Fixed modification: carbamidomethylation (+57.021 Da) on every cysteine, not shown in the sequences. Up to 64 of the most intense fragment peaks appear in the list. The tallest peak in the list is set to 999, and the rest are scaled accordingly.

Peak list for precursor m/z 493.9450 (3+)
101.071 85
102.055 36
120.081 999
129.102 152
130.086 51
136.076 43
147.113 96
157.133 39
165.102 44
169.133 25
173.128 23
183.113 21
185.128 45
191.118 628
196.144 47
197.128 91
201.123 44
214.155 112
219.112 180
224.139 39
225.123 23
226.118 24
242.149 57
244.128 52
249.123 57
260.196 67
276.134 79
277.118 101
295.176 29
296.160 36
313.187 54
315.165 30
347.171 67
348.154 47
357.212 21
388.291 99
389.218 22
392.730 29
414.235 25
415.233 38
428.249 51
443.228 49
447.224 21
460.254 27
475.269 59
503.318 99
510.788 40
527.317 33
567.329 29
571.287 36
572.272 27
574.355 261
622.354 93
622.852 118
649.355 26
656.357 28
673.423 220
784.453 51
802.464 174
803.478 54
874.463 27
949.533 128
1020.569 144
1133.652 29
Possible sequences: {"AFQLAFEVADKLK": "weak", "AFQLAFEVADKIK": "very weak", "AFQIAFEVADKLK": "very weak"}
These differ only by I and L, which have the same mass.
Matched peaks, assuming the first:
- y1, 147.11
- y2, 260.20
- y3, 388.29
- y4, 503.32
- y5, 574.36
- y6, 673.42
- y7, 802.46
- y8, 949.53
- y8^2+, 475.27
- y9, 1020.57
- y9^2+, 510.79
- y10, 1133.65
- y10^2+, 567.33
- b2, 219.11
- b3, 347.17
- b4, 460.25
- y1-H2O, 129.10
- y1-NH3, 130.09
- y7-H2O, 784.45
- y7-H2O^2+, 392.73
- y11-H2O^2+, 622.35
- y11-NH3^2+, 622.85
- b4-NH3, 443.23
- a2, 191.12
- internal-LA-CO, 157.13
- internal-LA, 185.13
- internal-QL-CO, 214.16
- internal-QL, 242.15
- internal-DK, 244.13
- internal-FE-CO, 249.12
- internal-FQ, 276.13
- internal-FE, 277.12
- internal-QLA, 313.19
- internal-ADK, 315.17
- internal-AFE, 348.15
- internal-DKL, 357.21
- internal-FQL, 389.22
- internal-VADK, 414.24
- internal-ADKL, 428.25
- internal-AFEV, 447.22
- Imm-Q, 101.07
- Imm-E, 102.06
- Imm-F, 120.08

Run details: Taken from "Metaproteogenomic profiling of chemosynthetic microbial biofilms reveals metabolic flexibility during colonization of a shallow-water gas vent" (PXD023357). Recorded for this sample: organism: microbial mat metagenome (Epsilon- and Gammaproteobacteria); material: filamentous microbial biofilm; setting: shallow-water marine gas vent, about 3 m depth; extract: total protein, Laemmli buffer and urea, in-gel trypsin digest; method: label-free nanoLC-MS/MS, C18, Q Exactive HF, data-dependent acquisition. Cleaved with trypsin.